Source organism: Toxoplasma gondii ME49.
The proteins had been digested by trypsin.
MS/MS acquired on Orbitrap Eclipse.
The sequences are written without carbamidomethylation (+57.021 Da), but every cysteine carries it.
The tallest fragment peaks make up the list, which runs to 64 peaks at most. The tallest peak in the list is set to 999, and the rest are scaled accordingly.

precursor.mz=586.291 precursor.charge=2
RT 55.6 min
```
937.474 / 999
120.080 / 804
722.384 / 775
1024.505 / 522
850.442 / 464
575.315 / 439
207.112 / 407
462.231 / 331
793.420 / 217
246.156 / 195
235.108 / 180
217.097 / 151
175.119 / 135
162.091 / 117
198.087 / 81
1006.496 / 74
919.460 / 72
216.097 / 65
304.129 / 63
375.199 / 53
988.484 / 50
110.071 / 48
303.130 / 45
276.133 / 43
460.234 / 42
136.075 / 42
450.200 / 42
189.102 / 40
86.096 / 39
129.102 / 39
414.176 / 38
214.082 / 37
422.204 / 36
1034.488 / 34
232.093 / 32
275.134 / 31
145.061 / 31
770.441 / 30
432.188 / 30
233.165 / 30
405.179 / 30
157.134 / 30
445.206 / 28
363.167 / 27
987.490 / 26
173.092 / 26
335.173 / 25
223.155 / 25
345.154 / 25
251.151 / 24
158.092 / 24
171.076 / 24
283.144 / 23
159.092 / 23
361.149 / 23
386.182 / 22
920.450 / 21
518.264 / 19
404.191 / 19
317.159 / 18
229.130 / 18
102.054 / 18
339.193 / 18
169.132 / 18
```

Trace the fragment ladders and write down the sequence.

The precursor at m/z 586.291 with charge 2+ has a neutral mass of 1170.567 Da.

y ladder (C-terminus first), start = water + proton (19.018):
y1 175.119: +156.101 = R
y2 246.156: +71.037 = A
y3 375.199: +129.043 = E
y4 462.231: +87.032 = S
y5 575.315: +113.084 = L/I
y6 722.384: +147.069 = F
y7 793.420: +71.036 = A
y8 850.442: +57.022 = G
y9 937.474: +87.032 = S
y10 1024.505: +87.031 = S
Subtracting the last y ion from MH+: 147.07 = F

b ladder as read from the N-terminus, with a proton (1.007) as the base:
b2 235.108: +234.101 = a gap (could be A + Y, or F + S, or H + P, in either order)
b? 450.200: +215.092 = a gap (could be N + T, or Q + S, in either order)

The spectrum matches FSSGAFLSEAR, whose calculated mass is 1170.567 Da. The steps do not tell L from I, so the letters chosen there are not shown by the ladders.

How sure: 99%
Peak assignments:
- y9, 937.474
- F immonium, 120.080
- y6, 722.384
- y10, 1024.505
- y8, 850.442
- y5, 575.315
- a2, 207.112
- y4, 462.231
- y7, 793.420
- y2, 246.156
- b2, 235.108
- b2-H2O, 217.097
- y1, 175.119
- internal SGA-H2O, 198.087
- y10-H2O, 1006.496
- y9-H2O, 919.460
- internal SGA, 216.097
- b3-H2O, 304.129
- y3, 375.199
- internal SSGA, 303.130
- internal GAF, 276.133
- y9-H2O++, 460.234
- b5, 450.200
- L/I immonium, 86.096
- internal SSG-H2O, 214.082
- a5, 422.204
- internal SSG, 232.093
- internal SG, 145.061
- b5-H2O, 432.188
- y4-NH3, 445.206
- internal SGAF, 363.167
- y1-NH3, 158.092
- b4-H2O, 361.149
- y9-NH3, 920.450
- y2-NH3, 229.130
- E immonium, 102.054